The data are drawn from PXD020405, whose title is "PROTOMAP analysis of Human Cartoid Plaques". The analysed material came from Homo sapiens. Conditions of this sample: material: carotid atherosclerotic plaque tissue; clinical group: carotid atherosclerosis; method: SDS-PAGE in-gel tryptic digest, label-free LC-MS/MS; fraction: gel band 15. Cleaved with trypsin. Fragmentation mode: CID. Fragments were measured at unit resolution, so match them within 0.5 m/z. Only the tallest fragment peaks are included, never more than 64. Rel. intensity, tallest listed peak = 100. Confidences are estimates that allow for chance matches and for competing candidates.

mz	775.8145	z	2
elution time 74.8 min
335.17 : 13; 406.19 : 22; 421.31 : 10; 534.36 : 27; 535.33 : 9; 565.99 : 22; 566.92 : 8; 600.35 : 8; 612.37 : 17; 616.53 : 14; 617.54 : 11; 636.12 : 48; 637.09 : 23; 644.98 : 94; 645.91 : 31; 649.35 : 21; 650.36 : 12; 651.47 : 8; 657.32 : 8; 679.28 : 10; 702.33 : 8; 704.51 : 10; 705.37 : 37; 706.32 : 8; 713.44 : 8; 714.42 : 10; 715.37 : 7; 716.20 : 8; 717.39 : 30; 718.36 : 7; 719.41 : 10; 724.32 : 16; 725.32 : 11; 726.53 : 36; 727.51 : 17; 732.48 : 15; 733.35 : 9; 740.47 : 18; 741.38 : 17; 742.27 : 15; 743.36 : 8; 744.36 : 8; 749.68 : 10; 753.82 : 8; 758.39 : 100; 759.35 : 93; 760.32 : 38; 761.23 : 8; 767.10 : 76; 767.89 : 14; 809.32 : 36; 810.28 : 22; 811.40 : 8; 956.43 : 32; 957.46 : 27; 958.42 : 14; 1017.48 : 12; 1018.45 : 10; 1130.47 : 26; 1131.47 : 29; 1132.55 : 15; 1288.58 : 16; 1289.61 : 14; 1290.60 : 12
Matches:
1. VYGTC(pam)FC(cam)DQAC(cam)R (prob. 0.90)
Modified residues: propionamide on C5, carbamidomethylation on C7 and carbamidomethylation on C11; Elemental formula: C63H95N19O21S3; Theoretical neutral mass: 1549.6112 Da; Precursor mass error: +2.1 ppm; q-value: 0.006; Protein match: Somatomedin-B and thrombospondin type-1 domain-containing protein (SBSPON, Q8IVN8); Location: 46-57; Observed mass: 1549.614 Da; Order not shown by the fragments: C11-R12
Fragment ions:
644.98	y10++
767.10	precursor-H2O++
809.32	y6+
726.53	y11++
956.43	y7+
534.36	y4+
1130.47	y8+
565.99	y8++
406.19	y3+
810.28	y6+ 13C
649.35	y5+
1288.58	y10+
724.32	b6-H2O+
1289.61	y10+ 13C
616.53	y9++
335.17	y2+
1017.48	b8+
421.31	b4+
1018.45	b8+ 13C
714.42	a6+
535.33	y4+ 13C